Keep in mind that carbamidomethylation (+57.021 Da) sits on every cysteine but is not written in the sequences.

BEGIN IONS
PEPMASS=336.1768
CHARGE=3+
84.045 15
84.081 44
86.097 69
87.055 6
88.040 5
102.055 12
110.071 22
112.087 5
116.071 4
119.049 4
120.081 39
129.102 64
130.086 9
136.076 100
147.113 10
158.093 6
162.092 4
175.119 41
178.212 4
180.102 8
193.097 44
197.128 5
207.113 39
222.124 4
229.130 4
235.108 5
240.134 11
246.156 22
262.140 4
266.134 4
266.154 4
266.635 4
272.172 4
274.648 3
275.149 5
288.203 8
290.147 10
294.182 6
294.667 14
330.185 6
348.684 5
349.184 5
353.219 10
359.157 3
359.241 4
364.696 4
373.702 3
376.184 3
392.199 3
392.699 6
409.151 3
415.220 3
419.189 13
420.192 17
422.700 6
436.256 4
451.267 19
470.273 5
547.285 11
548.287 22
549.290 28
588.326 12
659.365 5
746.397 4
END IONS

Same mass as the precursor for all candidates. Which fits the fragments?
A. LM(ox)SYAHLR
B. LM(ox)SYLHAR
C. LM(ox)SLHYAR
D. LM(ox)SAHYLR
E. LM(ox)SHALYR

Choice D (LM(ox)SAHYLR).

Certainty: 99%
Marked peaks: 86.097 [immonium L/I], 110.071 [immonium H], 112.087 [immonium R-NH3], 136.076 [immonium Y], 158.093 [y1-NH3+], 175.119 [y1+], 197.128 [b2-CH4SO+], 288.203 [y2+], 294.667 [y4++], 330.185 [y5++], 364.696 [y6-H2O++], 373.702 [y6++], 451.267 [y3+], 588.326 [y4+], 659.365 [y5+], 746.397 [y6+]